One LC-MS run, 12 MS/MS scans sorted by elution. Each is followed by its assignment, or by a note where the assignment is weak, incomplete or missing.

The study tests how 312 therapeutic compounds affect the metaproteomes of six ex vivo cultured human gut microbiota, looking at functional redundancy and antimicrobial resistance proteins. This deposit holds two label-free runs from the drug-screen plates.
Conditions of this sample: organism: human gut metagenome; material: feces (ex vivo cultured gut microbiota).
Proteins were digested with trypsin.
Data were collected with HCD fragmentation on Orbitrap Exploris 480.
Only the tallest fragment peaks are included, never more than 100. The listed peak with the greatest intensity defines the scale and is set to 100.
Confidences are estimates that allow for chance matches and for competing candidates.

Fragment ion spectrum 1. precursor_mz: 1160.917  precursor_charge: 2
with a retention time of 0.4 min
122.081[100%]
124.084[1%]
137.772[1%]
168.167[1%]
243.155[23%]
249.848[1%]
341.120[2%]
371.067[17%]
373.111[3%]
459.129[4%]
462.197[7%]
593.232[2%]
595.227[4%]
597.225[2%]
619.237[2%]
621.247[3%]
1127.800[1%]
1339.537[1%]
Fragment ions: no ion series assigned
Peptide: unknown

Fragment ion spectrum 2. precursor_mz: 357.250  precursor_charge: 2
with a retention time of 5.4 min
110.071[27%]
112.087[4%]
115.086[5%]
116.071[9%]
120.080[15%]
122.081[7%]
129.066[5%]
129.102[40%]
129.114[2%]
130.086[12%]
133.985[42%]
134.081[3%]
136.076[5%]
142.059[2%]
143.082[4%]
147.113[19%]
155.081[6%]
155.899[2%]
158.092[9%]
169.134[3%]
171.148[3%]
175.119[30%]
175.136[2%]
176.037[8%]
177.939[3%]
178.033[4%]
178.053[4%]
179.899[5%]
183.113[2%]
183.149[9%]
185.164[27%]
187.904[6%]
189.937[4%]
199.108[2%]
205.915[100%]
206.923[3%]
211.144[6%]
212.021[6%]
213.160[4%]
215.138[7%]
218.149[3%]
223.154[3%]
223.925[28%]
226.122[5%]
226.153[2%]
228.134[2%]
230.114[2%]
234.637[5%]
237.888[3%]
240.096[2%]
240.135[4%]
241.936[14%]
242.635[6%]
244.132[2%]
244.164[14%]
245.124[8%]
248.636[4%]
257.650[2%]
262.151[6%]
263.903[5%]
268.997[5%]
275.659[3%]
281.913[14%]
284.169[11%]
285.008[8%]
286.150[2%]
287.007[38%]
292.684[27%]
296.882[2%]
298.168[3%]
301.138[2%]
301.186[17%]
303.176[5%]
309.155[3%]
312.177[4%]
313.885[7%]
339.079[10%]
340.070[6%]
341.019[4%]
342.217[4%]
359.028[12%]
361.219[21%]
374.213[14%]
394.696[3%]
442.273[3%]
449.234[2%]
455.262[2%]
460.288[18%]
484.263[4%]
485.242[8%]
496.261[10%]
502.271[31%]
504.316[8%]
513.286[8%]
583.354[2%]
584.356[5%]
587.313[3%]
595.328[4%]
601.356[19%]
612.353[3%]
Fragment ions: no ion series assigned
Peptide: unassigned

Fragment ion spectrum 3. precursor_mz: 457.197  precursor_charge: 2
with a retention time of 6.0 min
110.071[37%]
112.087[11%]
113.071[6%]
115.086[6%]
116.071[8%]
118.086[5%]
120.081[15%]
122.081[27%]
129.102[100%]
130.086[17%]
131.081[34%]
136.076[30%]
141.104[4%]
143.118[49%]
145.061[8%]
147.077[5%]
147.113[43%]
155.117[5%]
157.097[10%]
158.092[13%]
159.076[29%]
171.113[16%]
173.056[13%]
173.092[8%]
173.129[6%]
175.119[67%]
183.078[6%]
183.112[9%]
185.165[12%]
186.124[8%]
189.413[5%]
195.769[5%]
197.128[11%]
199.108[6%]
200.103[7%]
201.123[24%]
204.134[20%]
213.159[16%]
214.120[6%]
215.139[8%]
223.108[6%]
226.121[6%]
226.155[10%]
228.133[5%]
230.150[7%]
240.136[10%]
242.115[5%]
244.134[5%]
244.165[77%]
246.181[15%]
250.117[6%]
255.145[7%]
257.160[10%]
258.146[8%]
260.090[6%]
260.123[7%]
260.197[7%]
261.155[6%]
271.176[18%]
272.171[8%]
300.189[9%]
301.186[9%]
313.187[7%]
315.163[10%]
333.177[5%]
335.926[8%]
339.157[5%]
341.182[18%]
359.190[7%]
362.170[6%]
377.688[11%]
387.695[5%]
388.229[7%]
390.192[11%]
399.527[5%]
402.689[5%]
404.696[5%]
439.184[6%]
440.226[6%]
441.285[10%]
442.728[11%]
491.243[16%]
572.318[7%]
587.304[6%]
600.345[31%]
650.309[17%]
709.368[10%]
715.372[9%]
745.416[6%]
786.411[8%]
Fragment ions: 129.102 [y1-H2O] | 130.086 [y1-NH3] | 136.076 [Y immonium] | 145.061 [a2] | 147.113 [y1] | 173.056 [b2] | 186.124 [y2-H2O] | 204.134 [y2] | 260.090 [b3] | 315.163 [y3-H2O] | 333.177 [y3] | 362.170 [y7-H2O++] | 390.192 [y4] | 491.243 [y5]
Peptide: DGSYTGEGK (0.95)

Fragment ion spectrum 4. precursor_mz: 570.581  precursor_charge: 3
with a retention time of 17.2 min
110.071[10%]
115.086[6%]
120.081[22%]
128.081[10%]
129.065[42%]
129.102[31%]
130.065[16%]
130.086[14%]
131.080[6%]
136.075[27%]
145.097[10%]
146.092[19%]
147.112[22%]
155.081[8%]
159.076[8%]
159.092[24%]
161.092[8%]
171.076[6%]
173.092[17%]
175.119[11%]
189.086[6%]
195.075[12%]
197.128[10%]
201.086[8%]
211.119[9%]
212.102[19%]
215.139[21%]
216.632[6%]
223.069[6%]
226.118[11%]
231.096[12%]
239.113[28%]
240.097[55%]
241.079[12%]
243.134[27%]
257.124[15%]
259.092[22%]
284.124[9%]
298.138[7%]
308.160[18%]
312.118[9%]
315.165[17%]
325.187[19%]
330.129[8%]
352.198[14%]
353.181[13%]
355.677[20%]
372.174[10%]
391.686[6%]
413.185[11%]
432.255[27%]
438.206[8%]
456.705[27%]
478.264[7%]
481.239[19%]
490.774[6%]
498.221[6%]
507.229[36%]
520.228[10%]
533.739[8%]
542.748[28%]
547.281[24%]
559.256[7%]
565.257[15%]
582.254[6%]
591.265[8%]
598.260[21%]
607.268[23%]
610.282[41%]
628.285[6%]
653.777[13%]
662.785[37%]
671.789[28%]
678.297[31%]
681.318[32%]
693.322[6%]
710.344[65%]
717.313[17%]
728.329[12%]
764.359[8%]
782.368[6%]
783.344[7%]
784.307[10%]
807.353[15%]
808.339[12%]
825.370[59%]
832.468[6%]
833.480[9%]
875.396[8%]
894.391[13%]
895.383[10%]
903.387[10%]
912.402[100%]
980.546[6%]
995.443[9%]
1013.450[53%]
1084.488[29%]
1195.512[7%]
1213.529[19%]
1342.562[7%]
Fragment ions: 159.092 [W immonium] | 161.092 [a2] | 171.076 [b2-H2O] | 175.119 [y1] | 189.086 [b2] | 520.228 [y4] | 591.265 [y5] | 678.297 [y6] | 717.313 [b6] | 875.396 [a7] | 903.387 [b7]
Peptide: TSREENWESAC(+57.02)NAR (0.90)
Likely interfering peptide: QQIEEATSDYDREK, 3+, precursor 571.26. Ions: 147.112 [y1] | 257.124 [b2] | 432.255 [y3] | 547.281 [y4] | 710.344 [y5] | 825.370 [y6] | 912.402 [y7] | 1013.450 [y8] | 1084.488 [y9] | 1213.529 [y10]

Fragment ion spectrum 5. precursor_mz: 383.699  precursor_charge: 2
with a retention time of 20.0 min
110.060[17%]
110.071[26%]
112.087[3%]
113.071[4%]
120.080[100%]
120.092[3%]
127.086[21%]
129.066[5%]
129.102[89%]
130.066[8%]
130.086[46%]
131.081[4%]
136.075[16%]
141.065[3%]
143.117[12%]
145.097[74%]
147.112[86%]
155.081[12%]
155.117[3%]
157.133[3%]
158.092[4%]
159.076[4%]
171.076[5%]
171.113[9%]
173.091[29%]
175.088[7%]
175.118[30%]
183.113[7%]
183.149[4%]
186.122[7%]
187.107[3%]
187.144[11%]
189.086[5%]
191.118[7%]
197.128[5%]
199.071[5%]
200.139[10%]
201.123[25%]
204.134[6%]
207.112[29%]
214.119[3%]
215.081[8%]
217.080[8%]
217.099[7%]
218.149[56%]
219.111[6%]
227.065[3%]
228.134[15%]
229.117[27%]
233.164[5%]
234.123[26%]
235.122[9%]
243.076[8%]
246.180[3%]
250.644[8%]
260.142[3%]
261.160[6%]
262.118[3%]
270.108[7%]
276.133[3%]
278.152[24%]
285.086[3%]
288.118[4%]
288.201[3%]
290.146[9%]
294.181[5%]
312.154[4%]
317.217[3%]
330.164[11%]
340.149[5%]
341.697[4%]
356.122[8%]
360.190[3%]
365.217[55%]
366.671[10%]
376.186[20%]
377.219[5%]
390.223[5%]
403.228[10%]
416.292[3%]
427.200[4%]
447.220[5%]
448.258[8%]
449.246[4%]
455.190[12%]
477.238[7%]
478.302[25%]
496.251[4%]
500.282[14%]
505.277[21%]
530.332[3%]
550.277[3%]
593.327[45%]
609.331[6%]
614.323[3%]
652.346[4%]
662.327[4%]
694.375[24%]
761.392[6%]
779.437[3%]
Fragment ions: 120.080 [F immonium] | 129.102 [y1-H2O] | 130.086 [y1-NH3] | 147.112 [y1] | 228.134 [internal-GAV] | 234.123 [a2] | 260.142 [y2-H2O] | 262.118 [b2] | 276.133 [internal-FGA] | 278.152 [y2] | 360.190 [y3-NH3] | 377.219 [y3] | 448.258 [y4] | 505.277 [y5] | 652.346 [y6]
Peptide: NFGAVMK (0.90)

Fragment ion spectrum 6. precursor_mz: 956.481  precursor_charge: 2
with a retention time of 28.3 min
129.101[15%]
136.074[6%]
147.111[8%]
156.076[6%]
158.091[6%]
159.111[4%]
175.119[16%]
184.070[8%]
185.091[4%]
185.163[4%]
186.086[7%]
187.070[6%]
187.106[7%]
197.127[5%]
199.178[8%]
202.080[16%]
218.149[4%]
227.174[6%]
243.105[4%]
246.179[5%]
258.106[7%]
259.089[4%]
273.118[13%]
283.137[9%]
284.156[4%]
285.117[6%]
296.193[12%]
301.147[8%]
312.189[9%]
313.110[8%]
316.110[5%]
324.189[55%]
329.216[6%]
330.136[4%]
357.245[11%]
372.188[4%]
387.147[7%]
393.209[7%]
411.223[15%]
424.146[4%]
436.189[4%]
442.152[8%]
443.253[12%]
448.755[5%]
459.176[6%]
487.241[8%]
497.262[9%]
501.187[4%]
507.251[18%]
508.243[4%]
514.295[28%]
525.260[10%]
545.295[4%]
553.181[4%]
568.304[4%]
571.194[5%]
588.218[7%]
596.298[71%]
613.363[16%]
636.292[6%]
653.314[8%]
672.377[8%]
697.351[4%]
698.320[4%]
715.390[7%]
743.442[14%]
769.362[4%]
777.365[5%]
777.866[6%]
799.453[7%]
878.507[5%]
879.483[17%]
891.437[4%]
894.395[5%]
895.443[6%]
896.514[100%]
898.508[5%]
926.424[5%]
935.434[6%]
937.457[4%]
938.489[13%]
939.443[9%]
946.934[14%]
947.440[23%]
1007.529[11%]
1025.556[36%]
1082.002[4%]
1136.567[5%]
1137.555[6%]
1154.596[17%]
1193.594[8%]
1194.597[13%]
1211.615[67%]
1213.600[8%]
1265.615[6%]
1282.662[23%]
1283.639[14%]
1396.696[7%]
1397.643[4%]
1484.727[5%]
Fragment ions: no ion series assigned
Peptide: none found

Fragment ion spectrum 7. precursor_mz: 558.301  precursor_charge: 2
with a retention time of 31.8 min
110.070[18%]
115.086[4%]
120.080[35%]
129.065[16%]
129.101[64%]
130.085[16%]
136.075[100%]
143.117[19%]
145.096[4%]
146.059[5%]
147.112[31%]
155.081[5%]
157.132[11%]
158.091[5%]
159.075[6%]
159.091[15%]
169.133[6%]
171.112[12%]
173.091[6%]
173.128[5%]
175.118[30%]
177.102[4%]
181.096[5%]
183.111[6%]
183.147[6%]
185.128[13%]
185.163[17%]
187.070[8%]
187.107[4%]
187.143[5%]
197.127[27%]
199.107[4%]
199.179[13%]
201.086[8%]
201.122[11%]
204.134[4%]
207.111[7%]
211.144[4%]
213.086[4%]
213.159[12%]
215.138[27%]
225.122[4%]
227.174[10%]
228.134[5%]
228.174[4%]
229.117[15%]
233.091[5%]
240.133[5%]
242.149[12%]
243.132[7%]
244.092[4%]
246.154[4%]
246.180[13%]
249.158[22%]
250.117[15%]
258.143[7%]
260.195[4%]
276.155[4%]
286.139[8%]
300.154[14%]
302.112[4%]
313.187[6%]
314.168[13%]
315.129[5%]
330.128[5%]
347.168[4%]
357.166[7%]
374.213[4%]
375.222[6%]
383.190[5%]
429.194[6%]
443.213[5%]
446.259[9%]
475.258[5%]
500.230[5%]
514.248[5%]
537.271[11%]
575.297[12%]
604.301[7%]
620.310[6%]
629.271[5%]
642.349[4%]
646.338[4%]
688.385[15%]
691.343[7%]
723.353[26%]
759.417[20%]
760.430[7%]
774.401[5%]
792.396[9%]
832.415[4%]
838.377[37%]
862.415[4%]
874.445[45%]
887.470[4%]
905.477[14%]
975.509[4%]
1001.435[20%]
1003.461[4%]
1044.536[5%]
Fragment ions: 129.065 [b2] | 129.101 [y1-H2O] | 130.085 [y1-NH3] | 147.112 [y1] | 242.149 [b3] | 246.180 [y2] | 375.222 [y3] | 446.259 [y4] | 575.297 [y5] | 688.385 [y6] | 759.417 [y7] | 874.445 [y8]
Peptide: AGIDALEAEVK (0.99)

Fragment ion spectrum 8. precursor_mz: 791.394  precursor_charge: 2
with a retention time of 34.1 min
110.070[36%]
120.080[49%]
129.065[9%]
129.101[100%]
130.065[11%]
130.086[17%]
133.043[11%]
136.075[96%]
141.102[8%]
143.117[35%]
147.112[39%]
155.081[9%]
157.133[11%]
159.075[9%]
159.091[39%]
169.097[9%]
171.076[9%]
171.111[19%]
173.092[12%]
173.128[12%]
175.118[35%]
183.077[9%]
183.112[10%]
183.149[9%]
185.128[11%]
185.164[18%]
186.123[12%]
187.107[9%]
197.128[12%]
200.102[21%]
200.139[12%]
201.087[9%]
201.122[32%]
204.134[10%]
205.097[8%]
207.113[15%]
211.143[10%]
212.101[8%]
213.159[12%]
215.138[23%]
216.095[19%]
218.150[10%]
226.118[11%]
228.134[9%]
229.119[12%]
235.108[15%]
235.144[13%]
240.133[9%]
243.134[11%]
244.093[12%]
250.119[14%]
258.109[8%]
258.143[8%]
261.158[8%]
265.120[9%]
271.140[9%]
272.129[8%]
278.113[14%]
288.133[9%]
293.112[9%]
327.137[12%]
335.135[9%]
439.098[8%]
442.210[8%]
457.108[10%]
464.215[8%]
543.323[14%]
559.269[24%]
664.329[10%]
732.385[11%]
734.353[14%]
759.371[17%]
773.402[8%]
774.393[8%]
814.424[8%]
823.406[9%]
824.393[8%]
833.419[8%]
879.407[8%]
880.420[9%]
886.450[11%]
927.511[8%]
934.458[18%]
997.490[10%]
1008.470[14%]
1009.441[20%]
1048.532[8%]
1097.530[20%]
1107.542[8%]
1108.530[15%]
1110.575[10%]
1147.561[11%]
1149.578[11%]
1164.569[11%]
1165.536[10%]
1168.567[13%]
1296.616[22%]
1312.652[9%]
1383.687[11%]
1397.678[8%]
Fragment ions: no ion series assigned
Peptide: unknown

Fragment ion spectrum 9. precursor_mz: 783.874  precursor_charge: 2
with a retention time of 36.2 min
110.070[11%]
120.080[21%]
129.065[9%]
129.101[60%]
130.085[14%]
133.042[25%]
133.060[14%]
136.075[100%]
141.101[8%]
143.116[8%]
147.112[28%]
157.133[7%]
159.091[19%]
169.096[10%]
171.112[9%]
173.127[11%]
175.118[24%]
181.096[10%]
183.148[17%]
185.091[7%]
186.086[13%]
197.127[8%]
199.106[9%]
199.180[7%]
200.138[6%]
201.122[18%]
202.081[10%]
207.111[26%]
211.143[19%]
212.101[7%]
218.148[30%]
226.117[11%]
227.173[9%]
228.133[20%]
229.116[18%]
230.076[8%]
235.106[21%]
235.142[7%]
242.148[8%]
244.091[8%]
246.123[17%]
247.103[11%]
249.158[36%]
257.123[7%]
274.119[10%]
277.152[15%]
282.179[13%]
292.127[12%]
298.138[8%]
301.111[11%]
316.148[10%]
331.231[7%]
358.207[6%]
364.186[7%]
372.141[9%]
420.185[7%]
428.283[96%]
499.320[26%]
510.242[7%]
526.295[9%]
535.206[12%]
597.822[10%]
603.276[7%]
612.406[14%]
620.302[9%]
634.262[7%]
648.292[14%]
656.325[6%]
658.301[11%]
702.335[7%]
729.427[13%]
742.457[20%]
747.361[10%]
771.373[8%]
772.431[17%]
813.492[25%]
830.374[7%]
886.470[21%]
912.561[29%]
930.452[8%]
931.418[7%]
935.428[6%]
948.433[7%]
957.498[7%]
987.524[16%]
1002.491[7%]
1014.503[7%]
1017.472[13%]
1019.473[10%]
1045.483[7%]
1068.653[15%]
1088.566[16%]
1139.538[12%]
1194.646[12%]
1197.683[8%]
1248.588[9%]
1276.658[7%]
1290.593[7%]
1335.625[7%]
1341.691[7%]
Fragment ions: no ion series assigned
Peptide: no peptide assigned

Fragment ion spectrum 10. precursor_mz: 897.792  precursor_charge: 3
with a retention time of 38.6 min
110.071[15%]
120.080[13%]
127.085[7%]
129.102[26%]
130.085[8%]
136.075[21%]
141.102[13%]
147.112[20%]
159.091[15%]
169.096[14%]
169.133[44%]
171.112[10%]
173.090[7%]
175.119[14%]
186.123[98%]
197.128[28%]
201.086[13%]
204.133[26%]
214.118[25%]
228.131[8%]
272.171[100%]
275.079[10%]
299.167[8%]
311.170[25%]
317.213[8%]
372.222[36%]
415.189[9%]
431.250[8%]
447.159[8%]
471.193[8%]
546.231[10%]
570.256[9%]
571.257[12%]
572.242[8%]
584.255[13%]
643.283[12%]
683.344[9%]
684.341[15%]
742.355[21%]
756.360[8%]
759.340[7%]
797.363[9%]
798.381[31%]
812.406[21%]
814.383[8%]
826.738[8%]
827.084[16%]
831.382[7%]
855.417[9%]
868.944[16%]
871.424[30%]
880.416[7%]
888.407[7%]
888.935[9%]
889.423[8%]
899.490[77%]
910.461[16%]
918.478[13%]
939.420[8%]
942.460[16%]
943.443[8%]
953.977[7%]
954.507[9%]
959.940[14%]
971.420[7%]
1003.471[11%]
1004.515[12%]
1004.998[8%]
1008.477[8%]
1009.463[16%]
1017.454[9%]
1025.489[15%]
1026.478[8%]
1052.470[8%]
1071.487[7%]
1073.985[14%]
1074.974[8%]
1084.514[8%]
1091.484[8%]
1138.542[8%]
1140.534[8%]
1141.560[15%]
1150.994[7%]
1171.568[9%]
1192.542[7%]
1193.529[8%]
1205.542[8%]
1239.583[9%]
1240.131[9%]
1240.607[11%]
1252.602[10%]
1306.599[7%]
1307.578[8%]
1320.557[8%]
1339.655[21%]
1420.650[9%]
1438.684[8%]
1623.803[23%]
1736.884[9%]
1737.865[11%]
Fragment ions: 110.071 [H immonium] | 129.102 [y1-H2O] | 130.085 [y1-NH3] | 147.112 [y1] | 186.123 [a2] | 204.133 [y2] | 214.118 [b2] | 311.170 [b3] | 317.213 [y3] | 643.283 [internal-PVNC(+57.02)TA] | 812.406 [y15++] | 868.944 [y16++] | 910.461 [y8] | 918.478 [y17++] | 1004.515 [y19++] | 1008.477 [y9-NH3] | 1025.489 [y9] | 1141.560 [y21++] | 1339.655 [y12] | 1623.803 [y15] | 1736.884 [y16]
Peptide: NVPVNC(+57.02)TAVIGQVSNIDHENVNLGK (0.99)

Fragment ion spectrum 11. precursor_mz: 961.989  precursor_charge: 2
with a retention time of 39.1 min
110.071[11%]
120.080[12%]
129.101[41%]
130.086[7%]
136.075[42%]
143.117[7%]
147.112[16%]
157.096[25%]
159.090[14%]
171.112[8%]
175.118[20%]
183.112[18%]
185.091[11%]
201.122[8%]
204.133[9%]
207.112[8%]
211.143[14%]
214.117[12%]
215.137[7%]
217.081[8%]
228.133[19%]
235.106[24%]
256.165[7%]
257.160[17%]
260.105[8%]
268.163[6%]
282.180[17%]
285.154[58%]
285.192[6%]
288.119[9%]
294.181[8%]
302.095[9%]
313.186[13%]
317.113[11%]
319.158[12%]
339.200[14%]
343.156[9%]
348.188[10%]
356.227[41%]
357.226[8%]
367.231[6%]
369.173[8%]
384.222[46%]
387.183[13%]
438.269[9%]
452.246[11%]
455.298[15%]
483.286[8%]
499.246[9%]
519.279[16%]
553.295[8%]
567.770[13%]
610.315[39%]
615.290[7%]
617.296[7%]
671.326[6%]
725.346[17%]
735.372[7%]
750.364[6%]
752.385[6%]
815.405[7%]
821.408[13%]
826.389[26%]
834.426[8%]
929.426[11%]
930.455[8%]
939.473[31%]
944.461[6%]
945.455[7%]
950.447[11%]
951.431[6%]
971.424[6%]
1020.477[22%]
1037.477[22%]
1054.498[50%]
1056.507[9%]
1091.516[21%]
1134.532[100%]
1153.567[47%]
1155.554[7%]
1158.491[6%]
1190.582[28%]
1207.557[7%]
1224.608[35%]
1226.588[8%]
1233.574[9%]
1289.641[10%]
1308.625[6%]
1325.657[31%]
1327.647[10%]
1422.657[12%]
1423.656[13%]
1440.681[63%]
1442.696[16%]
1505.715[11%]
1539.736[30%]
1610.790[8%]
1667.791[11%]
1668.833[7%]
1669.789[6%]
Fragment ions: 129.101 [a2] | 130.086 [y1-NH3] | 136.075 [Y immonium] | 147.112 [y1] | 157.096 [b2] | 204.133 [y2] | 214.117 [b3] | 228.133 [internal-GGL] | 285.154 [internal-GGLG] | 356.227 [a5] | 384.222 [b5] | 483.286 [b6] | 834.426 [b9] | 1134.532 [b12] | 1190.582 [y11] | 1422.657 [y13-H2O] | 1423.656 [y13-NH3] | 1440.681 [y13] | 1539.736 [y14]
Peptide: VGGLGVYSTGQDGC(+57.02)IVRGK (0.45)

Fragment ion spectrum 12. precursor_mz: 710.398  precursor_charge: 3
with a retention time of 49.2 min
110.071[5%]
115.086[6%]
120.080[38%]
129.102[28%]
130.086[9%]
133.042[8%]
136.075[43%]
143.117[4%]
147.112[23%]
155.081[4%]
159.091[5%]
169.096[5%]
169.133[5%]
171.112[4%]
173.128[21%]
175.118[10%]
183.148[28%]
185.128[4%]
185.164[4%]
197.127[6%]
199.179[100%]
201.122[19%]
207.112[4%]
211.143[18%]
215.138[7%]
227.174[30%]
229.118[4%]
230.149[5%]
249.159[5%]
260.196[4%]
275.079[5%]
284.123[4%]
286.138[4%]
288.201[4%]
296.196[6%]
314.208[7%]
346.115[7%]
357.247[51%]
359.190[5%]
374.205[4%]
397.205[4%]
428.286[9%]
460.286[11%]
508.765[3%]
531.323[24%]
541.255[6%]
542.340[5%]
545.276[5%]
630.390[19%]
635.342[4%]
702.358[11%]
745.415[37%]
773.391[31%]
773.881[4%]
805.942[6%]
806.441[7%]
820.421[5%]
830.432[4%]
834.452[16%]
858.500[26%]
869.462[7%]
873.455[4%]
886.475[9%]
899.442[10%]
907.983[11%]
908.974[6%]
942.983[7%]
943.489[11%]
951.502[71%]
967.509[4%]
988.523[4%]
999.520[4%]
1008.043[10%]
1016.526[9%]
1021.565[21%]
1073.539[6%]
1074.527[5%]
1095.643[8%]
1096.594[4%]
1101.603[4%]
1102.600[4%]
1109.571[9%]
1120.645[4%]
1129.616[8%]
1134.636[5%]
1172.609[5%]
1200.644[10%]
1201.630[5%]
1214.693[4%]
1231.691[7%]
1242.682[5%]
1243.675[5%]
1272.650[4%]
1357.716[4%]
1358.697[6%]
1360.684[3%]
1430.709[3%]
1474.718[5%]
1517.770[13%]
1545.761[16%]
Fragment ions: no ion series assigned
Peptide: none found